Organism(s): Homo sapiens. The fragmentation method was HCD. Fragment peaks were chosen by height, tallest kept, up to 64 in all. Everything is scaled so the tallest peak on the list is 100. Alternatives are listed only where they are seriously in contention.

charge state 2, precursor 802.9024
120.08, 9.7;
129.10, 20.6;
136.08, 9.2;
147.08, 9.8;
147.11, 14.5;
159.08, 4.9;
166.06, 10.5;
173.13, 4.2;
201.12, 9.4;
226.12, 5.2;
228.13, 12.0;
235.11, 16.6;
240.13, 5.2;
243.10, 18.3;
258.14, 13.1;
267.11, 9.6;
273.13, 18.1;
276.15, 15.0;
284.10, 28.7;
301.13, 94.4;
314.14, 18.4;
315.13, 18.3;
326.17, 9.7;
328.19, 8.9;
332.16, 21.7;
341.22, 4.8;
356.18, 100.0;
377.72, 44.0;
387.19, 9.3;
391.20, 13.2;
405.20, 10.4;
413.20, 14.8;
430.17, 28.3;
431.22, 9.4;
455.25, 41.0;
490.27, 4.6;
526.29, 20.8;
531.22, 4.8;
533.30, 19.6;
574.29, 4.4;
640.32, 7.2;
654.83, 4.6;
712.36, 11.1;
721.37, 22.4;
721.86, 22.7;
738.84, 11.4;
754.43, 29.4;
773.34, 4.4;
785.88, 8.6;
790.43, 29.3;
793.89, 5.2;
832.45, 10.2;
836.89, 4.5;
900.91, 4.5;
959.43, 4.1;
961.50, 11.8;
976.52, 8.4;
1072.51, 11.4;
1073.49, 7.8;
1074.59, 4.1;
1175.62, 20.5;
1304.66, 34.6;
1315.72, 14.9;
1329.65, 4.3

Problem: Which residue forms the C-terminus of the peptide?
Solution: K (lysine).

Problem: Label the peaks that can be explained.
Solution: 147.11 y1, 276.15 y2, 405.20 y3, 533.30 y4, 832.45 y6, 961.50 y7, 1074.59 y8, 1175.62 y9, 1304.66 y10, 721.37 y11^2+, 301.13 b2, 430.17 b3, 531.22 b4, 773.34 b6, 959.43 b7, 1072.51 b8, 1329.65 b10, 129.10 y1-H2O, 258.14 y2-H2O, 387.19 y3-H2O, 712.36 y11-H2O^2+, 273.13 a2, 793.89 parent-H2O^2+, 136.08 imm(Y), 721.86 y11^2+ iso1

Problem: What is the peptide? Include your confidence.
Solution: YHETLEWLKEEK
Assignment confidence: confident

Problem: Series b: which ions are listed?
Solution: b2, b3, b4, b6, b7, b8 and b10.

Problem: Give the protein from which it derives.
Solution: DNA mismatch repair protein Msh6 (MSH6, P52701), residues 366 to 377.